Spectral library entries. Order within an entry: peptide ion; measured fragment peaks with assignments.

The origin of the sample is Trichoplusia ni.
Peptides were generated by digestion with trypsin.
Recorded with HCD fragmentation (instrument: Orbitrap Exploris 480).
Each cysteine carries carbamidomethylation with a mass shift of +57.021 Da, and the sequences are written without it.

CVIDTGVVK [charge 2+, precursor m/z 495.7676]
129.102	74	y1-H2O
130.086	58	y1-NH3
133.043	141	a1
141.102	80	?
147.113	109	y1
161.038	39	?
169.097	63	?
187.090	62	?
214.101	38	?
215.085	132	?
228.171	18	y2-H2O
229.118	16	internal ID
232.111	999	a2
243.079	15	?
246.181	132	y2
256.092	16	internal DTG-H2O
258.145	50	internal TGV
260.106	215	b2
274.104	24	internal DTG
345.176	28	?
345.249	19	y3
357.214	17	y7-H2O²⁺
369.177	19	?
373.170	97	internal DTGV
387.187	43	internal IDTG
402.270	34	y4
458.260	45	?
468.245	16	?
472.240	46	?
486.256	80	?
503.318	198	y5
557.329	15	?
563.631	40	?
585.325	25	?
600.335	16	y6-H2O
618.346	217	y6
628.275	18	b6-H2O
713.418	16	y7-H2O
731.430	524	y7
830.499	59	y8
ID confidence: almost certain

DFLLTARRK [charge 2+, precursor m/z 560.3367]
120.081	61	immonium F
129.102	61	y1-H2O
130.086	40	y1-NH3
136.076	36	?
141.102	32	?
195.076	35	?
197.128	45	?
225.539	22	?
233.164	38	?
235.107	176	a2
263.103	223	b2
364.233	49	y6-NH3²⁺
376.186	60	b3
420.774	91	y7-NH3²⁺
429.288	44	y7²⁺
438.773	166	?
487.281	66	b8²⁺
494.311	73	y8-NH3²⁺
494.805	27	?
496.288	999	?
502.822	313	y8²⁺
510.922	24	?
539.324	28	?
551.330	85	p-H2O²⁺
551.822	216	p-NH3²⁺
598.383	27	?
599.357	30	?
614.372	132	y5-NH3
624.839	27	?
631.401	31	y5
656.858	29	?
657.092	26	?
727.457	143	y6-NH3
744.483	40	y6
840.541	52	y7-NH3
1102.982	26	?
ID confidence: almost certain

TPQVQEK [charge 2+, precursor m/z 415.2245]
129.102	240	y1-H2O
130.086	158	y1-NH3
133.044	50	?
147.113	185	y1
170.376	32	?
171.113	184	a2
183.113	44	?
198.123	33	internal PQ-CO
199.108	87	b2
226.118	172	internal PQ
240.134	33	?
258.108	63	internal QE
258.145	108	y2-H2O
276.156	97	y2
307.168	59	y5-H2O²⁺
325.187	69	internal PQV
327.706	39	?
350.713	43	?
356.187	220	y6-NH3²⁺
358.199	51	?
364.700	999	y6²⁺
372.183	35	?
372.874	47	?
386.203	78	y3-H2O
387.189	98	y3-NH3
392.226	46	?
404.216	76	y3
409.896	35	?
440.258	35	?
450.579	45	?
453.245	49	internal PQVQ
503.282	369	y4
503.807	36	?
505.269	49	?
554.299	39	?
565.263	40	?
613.327	65	y5-H2O
614.314	233	y5-NH3
631.341	266	y5
728.393	201	y6
ID confidence: almost certain

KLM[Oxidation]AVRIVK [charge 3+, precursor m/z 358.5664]
120.081	173	?
129.102	999	y1-H2O
130.086	306	y1-NH3
131.082	60	?
147.113	357	y1
169.134	62	?
180.102	88	?
197.129	86	?
197.165	82	?
215.139	58	?
231.113	147	?
246.182	56	y2
259.108	54	?
294.171	45	?
294.683	249	?
331.558	243	?
337.235	82	p-CH4SO³⁺
349.702	102	b6-NH3²⁺
350.214	94	?
352.891	206	p-NH3³⁺
384.758	243	y7-CH4SO²⁺
400.762	54	?
414.268	43	?
416.758	92	y7²⁺
441.299	254	y8-CH4SO²⁺
441.752	46	?
449.739	92	?
450.265	50	?
458.243	52	?
458.744	137	?
464.296	43	b8²⁺
473.300	176	y8²⁺
500.789	57	?
587.336	46	?
602.353	62	?
614.434	45	y5
622.403	57	?
685.472	209	y6
735.482	44	?
768.506	107	y7-CH4SO
ID confidence: almost certain